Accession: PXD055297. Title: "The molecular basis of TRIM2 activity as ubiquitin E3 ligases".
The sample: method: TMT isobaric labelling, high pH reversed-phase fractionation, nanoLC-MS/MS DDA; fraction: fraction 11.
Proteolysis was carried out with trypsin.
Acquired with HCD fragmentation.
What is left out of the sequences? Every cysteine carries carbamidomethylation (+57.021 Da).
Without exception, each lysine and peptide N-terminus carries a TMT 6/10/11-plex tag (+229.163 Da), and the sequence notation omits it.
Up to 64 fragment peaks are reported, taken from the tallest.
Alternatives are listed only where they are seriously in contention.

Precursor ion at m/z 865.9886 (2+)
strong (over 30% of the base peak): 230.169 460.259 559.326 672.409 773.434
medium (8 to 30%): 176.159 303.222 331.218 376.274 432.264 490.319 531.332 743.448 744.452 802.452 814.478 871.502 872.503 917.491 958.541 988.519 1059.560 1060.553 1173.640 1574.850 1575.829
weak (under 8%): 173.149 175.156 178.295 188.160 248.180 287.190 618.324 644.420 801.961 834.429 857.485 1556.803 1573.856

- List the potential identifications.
  #1 TEVLAAGSPGENK (confident, 99%)

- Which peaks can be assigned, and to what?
  230.169 (tag ion), 303.222 (a1+), 331.218 (b1+), 376.274 (y1+), 432.264 (a2+), 460.259 (b2+), 490.319 (y2+), 531.332 (a3+), 559.326 (b3+), 644.420 (a4+), 672.409 (b4+), 743.448 (b5+), 773.434 (y5+), 814.478 (b6+), 857.485 (precursor-NH3++), 871.502 (b7+), 872.503 (b7+ isotope), 917.491 (y7+), 958.541 (b8+), 988.519 (y8+), 1059.560 (y9+)

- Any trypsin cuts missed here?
  None were missed.

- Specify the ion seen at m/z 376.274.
  The ion y1+ gives the peak at m/z 376.274; it corresponds to the last residue (K), charge 1+.

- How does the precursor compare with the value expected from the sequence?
  Theoretical m/z = 865.9881, thus error = +0.6 ppm.

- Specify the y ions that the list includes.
  y1, y2, y5, y7, y8 and y9.